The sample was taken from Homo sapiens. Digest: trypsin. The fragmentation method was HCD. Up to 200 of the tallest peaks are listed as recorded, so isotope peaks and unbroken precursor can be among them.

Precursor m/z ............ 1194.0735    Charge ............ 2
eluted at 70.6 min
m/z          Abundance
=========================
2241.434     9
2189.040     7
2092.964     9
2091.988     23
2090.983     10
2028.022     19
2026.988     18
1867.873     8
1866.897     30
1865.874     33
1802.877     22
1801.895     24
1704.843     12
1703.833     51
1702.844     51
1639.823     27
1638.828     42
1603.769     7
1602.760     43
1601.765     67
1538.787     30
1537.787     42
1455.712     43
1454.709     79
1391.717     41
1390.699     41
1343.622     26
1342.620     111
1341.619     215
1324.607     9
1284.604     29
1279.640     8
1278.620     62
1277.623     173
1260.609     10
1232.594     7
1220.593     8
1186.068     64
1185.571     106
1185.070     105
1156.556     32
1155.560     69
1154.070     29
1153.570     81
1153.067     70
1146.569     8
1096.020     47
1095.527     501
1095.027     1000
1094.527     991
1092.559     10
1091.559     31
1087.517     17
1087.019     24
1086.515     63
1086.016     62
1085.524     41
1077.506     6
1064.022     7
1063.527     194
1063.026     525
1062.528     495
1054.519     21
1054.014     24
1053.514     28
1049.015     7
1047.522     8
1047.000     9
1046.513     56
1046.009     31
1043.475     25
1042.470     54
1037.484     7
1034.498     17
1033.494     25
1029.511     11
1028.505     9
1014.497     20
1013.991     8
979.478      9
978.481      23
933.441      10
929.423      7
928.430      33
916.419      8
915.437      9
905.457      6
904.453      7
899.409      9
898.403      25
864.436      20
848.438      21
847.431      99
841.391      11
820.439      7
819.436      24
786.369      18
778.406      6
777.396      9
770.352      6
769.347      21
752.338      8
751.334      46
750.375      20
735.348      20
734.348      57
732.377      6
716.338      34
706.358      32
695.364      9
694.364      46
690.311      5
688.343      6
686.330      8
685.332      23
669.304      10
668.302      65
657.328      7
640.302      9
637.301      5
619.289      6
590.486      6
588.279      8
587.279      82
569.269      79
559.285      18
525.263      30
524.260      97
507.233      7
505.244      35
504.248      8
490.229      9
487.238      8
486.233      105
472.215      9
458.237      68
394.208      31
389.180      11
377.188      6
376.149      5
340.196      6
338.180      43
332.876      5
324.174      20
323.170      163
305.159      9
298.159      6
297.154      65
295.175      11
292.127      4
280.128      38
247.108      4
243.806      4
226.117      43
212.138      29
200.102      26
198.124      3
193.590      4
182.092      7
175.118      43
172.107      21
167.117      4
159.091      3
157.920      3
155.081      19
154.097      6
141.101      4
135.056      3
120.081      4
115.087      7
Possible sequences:
1. QAPPQYTFIGELNSM[+15.9949]GIWYR, 99%
Mods: oxidation on M15
Chemical formula: C110H159N27O31S
Calculated monoisotopic mass: 2386.1416 Da
Intensity explained: 85%
Taxon: Homo sapiens
Observed mass: 2386.132 Da
Peak annotations:
1095.027  y18 2+ isotope
1094.527  y18 2+
1063.026  y18-CH4SO 2+ isotope
1095.527  y18 2+ 2nd isotope
1062.528  y18-CH4SO 2+
1341.619  y11
1063.527  y18-CH4SO 2+ 2nd isotope
1277.623  y11-CH4SO
323.170  internal PPQ
1342.620  y11 isotope
1185.571  parent-H2O 2+ isotope
486.233  internal PPQY
1185.070  parent-H2O 2+
524.260  y3
587.279  internal PPQYT
1454.709  y12
1155.560  y9
1601.765  y13
297.154  b3
668.302  b6-NH3
1186.068  parent-H2O 2+ 2nd isotope
1086.515  y18-NH3 2+ isotope
1086.016  y18-NH3 2+
1278.620  y11-CH4SO isotope
734.348  internal PPQYTF
1046.513  b9
1042.470  y8
1702.844  y14
1703.833  y14 isotope
1096.020  y18 2+ 3rd isotope
694.364  y5
338.180  y2
1602.760  y13 isotope
1455.712  y12 isotope
226.117  internal PQ
175.118  y1
1638.828  y14-CH4SO
1085.524  b10-H2O
1390.699  y12-CH4SO
280.128  b3-NH3
505.244  b5-NH3
928.430  y7
1865.874  y15
1156.556  y9 isotope
1046.009  y17 2+
1091.559  y9-CH4SO
394.208  b4
525.263  y3 isotope
1284.604  y10
1639.823  y14-CH4SO isotope
1343.622  y11 2nd isotope
200.102  b2
1043.475  y8 isotope
1087.019  y18-NH3 2+ 2nd isotope
978.481  y8-CH4SO
2091.988  y17 isotope
685.332  b6
172.107  a2
769.347  b7-NH3
750.375  internal PQYTFI
864.436  y7-CH4SO
735.348  internal PPQYTF isotope
324.174  internal PPQ isotope
2026.988  y17-CH4SO
786.369  b7
1087.517  y18-NH3 2+ 3rd isotope
1704.843  y14 2nd isotope
841.391  y6
1029.511  b9-NH3
389.180  internal PQY
933.441  b8
1092.559  y9-CH4SO isotope
2090.983  y17
669.304  b6-NH3 isotope
1324.607  y11-NH3
695.364  y5 isotope
979.478  y8-CH4SO isotope
490.229  internal PQYT
915.437  b8-H2O
1028.505  b9-H2O
777.396  y6-CH4SO
487.238  internal PPQY isotope
588.279  internal PPQYT isotope
504.248  b5-H2O
1047.522  b9 isotope
1220.593  y10-CH4SO
686.330  b6 isotope
916.419  b8-NH3
1037.484  y17-NH3 2+
1064.022  y18-CH4SO 2+ 3rd isotope
1603.769  y13 2nd isotope
507.233  y3-NH3
182.092  b2-H2O
1232.594  b11
778.406  y6-CH4SO isotope
770.352  b7-NH3 isotope
298.159  b3 isotope
292.127  internal QY
120.081  imm F
198.124  internal PQ-CO
159.091  imm W